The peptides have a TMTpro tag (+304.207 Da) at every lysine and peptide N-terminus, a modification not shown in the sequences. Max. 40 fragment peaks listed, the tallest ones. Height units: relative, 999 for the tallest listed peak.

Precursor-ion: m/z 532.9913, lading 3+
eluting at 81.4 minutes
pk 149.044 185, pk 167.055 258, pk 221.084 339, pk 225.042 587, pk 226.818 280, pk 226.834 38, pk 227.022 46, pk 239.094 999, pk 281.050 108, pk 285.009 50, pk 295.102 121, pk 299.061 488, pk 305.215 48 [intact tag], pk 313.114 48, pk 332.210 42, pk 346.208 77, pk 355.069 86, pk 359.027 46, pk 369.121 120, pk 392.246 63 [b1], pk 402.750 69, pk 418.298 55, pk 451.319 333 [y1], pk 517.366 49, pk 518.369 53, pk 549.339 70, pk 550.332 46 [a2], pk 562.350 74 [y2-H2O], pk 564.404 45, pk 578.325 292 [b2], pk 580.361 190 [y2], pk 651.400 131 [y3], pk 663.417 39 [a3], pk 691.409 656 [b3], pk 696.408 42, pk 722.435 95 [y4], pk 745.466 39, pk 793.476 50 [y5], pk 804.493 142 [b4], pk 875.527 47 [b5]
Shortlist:
1. SWLLAAAEK (99%)
PTMs: only the fixed ones | Formula: C62[13C]14H123N13[15N]4O19 | Calculated mass: 1595.9532 Da | Bonds covered: 8 of 8 | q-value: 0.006 | Taxon: Bdellovibrio bacteriovorus | Observed mass: 1595.952 Da | Specificity: one end was not made by the enzyme | Order taken from the database: none

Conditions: Enzymatic digestion was performed using trypsin. Data were collected on Orbitrap Fusion Lumos.